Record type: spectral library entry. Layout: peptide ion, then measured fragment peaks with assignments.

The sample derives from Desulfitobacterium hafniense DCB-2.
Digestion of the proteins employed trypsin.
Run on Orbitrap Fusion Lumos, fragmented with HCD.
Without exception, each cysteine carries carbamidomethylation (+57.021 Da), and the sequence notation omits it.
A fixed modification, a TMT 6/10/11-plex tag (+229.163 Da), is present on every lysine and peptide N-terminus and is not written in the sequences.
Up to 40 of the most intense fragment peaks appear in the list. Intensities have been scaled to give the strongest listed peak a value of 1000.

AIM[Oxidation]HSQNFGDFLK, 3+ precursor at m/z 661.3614
	110.0718 ... 682 immonium H
	120.0814 ... 228 immonium F
	216.0990 ... 158 SQ internal
	230.1714 ... 526 tag ion
	301.2092 ... 306 b1
	303.7020 ... 197
	317.6995 ... 282
	335.7013 ... 326
	347.2182 ... 143
	349.6989 ... 295 b4++
	352.2105 ... 211
	360.7238 ... 148
	361.2159 ... 276
	369.7294 ... 127
	376.2784 ... 1000 y1
	379.2176 ... 173
	384.2099 ... 242 b5-H2O++
	386.2992 ... 379 a2
	393.2154 ... 228 b5++
	414.2943 ... 706 b2
	416.2402 ... 198
	425.2456 ... 183
	448.2397 ... 130 b6-H2O++
	457.2453 ... 123 b6++
	459.7570 ... 118
	482.2673 ... 339
	489.3633 ... 647 y2
	497.3321 ... 941 b3-CH4SO
	514.2668 ... 209 b7++
	561.3309 ... 687 b3
	606.3968 ... 192
	633.3141 ... 143
	634.3922 ... 318 b4-CH4SO
	636.4329 ... 856 y3
	698.3907 ... 203 b4
	721.4246 ... 173 b5-CH4SO
	751.4604 ... 354 y4
	808.4821 ... 989 y5
	955.5509 ... 460 y6
	1069.5948 ... 285 y7
ID confidence: secure

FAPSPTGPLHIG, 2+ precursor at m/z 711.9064
	110.0719 ... 1000 immonium H
	178.2496 ... 458
	178.2563 ... 323
	179.0393 ... 79
	193.5464 ... 76
	207.5481 ... 69
	223.1566 ... 314 LH-CO internal
	230.1715 ... 343 tag ion
	251.1518 ... 320 LH internal
	272.7017 ... 72
	325.1888 ... 70
	326.1844 ... 200 y3
	339.5127 ... 69
	349.2466 ... 123 a1
	361.3943 ... 72
	376.2774 ... 82
	377.2407 ... 236 b1
	386.6962 ... 76
	420.2848 ... 90 a2
	421.2455 ... 81
	435.2418 ... 85
	448.2794 ... 570 b2
	489.6367 ... 89
	492.7752 ... 127
	557.5058 ... 78
	569.4263 ... 73
	622.3601 ... 114
	632.3652 ... 589 b4
	719.7566 ... 94
	764.4288 ... 75
	802.4715 ... 131 a6
	830.4661 ... 174 b6
	877.5119 ... 83
	887.4883 ... 820 b7
	1009.3141 ... 73
	1069.6301 ... 505 a9
	1097.6255 ... 687 b9
	1264.7540 ... 138
	1268.7454 ... 110
	1310.0947 ... 84
ID confidence: secure